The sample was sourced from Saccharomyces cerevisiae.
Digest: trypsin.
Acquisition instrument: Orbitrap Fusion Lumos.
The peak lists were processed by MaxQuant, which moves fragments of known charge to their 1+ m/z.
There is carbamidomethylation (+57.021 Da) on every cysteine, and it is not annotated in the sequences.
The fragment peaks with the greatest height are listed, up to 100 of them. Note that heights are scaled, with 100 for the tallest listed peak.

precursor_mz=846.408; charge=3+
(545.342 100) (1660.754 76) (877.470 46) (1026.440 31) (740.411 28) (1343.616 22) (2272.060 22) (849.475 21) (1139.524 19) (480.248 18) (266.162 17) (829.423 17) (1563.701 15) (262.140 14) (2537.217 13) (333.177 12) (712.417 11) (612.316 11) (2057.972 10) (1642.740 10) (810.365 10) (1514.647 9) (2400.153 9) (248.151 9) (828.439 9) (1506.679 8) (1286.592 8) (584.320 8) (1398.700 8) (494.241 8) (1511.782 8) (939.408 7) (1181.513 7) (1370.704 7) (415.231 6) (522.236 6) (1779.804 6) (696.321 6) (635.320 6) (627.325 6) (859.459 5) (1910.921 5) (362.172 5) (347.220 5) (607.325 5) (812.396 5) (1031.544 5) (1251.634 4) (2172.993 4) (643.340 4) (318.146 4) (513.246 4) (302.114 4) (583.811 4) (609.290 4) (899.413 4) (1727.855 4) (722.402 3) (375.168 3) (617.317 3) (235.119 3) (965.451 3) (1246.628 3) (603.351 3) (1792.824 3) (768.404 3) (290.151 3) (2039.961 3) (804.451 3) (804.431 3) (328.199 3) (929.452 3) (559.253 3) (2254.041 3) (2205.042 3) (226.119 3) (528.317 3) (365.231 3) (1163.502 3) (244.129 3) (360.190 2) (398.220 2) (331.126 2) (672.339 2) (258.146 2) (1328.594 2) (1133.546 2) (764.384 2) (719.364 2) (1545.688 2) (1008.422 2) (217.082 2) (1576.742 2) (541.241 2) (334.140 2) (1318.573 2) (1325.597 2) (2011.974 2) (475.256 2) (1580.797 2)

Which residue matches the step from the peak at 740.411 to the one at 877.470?
Spacing 137.059 -> histidine (H), residue mass 137.059.

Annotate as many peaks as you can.
y2 at 262.140, y3 at 333.177, y5 at 609.290, y6 at 696.321, y7 at 810.365, y8 at 939.408, y9 at 1026.440, y10 at 1139.524, y11 at 1286.592, y12 at 1343.616, y13 at 1506.679, y14 at 1563.701, y15 at 1660.754, y16^2 at 899.413, y19 at 2172.993, y20 at 2272.060, y21 at 2400.153, b2 at 266.162, b3 at 365.231, b5 at 627.325, b6 at 740.411, b7 at 877.470, b9 at 1031.544, b11 at 1251.634, b12 at 1398.700, b13 at 1511.782, b15 at 1727.855, b18 at 2057.972, b19 at 2205.042, y2-H2O at 244.129, y9-H2O at 1008.422, y12-H2O at 1325.597, y14-H2O at 1545.688, y15-H2O at 1642.740, y16-H2O at 1779.804, y20-H2O at 2254.041, b2-H2O at 248.151, b3-H2O at 347.220, b6-H2O at 722.402, b7-H2O at 859.459, b11-H2O^2 at 617.317, b14-H2O at 1580.797, b18-H2O at 2039.961, a6 at 712.417, a7 at 849.475, a12 at 1370.704, prec at 2537.217, int. SE at 217.082, int. HP at 235.119, int. PGY at 318.146, int. SEN at 331.126, int. FAD at 334.140, int. VDF at 362.172, int. PGYG at 375.168, int. FIH at 398.220, int. VDFI at 475.256, int. DFIH at 513.246, int. PGYGF at 522.236, int. PGYGFL at 635.320

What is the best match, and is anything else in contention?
{"HKVDFIHPGYGFLSENSEFADK": 0.99}

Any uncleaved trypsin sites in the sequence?
It contains 1, located after K2.

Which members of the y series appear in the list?
y2, y3, y5, y6, y7, y8, y9, y10, y11, y12, y13, y14, y15, y16, y19, y20 and y21.

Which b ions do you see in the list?
b2, b3, b5, b6, b7, b9, b11, b12, b13, b15, b18 and b19.